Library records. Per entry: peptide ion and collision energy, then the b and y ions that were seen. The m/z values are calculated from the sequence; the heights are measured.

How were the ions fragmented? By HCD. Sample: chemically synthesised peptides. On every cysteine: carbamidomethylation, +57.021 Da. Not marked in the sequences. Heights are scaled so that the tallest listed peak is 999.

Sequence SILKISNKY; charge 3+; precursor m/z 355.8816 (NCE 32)
182.081 360 y1
201.123 390 b2
310.176 699 y2
376.719 330 y6++
424.219 370 y3
433.261 120 y7++
511.251 839 y4
624.335 999 y5
752.430 420 y6
865.514 50 y7

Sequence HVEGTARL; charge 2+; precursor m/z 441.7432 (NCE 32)
132.102 10 y1
237.135 380 b2
359.240 20 y3
366.177 20 b3
376.196 20 b7++
460.288 10 y4
517.309 260 y5
524.246 20 b5
646.352 999 y6
745.420 629 y7

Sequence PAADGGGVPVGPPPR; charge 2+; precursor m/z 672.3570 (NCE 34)
169.097 410 b2
175.119 20 y1
240.134 200 b3
272.172 20 y2
355.161 240 b4
360.214 30 y7++
369.224 30 y3
412.183 40 b5
466.277 110 y4
469.204 10 b6
523.299 170 y5
526.226 80 b7
622.367 30 y6
625.294 70 b8
719.420 999 y7
722.347 10 b9
818.488 50 y8
875.510 100 y9
932.531 140 y10
989.553 440 y11
1104.580 300 y12
1175.617 380 y13
1246.654 180 y14

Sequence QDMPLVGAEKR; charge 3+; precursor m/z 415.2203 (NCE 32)
175.119 210 y1
244.093 70 b2
252.150 40 y4++
280.661 150 y5++
303.214 240 y2
330.195 120 y6++
375.133 80 b3
386.737 80 y7++
432.257 100 y3
435.264 320 y8++
472.186 50 b4
500.784 20 y9++
503.294 100 y4
560.315 999 y5
585.270 40 b5
659.383 649 y6
772.468 180 y7
869.520 50 y8

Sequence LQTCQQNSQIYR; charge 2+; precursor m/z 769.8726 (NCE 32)
175.119 210 y1
242.150 509 b2
338.182 360 y2
343.198 100 b3
451.266 180 y3
503.228 20 b4
579.325 120 y4
598.777 40 y9++
631.287 20 b5
649.301 30 y10++
666.357 240 y5
759.345 20 b6
780.400 430 y6
908.458 440 y7
960.420 20 b8
1036.517 430 y8
1196.548 430 y9
1297.595 999 y10
1425.654 10 y11